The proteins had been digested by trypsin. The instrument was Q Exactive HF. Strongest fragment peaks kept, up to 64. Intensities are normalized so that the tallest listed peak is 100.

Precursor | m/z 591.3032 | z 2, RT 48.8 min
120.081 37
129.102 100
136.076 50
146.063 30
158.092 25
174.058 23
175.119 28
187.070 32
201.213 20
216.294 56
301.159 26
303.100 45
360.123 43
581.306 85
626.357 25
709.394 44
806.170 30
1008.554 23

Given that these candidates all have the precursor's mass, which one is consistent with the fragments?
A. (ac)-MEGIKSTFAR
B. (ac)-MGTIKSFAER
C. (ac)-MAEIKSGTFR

(A)
In terms of matched b and y ions, the counts are 8 for A, 3 for B and 3 for C.

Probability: 0.99
Annotation:
120.081  imm F
146.063  a1
158.092  y1-NH3
174.058  b1
175.119  y1
187.070  internal EG
301.159  b5^2
303.100  b2
360.123  b3
581.306  y5
709.394  y6
1008.554  y9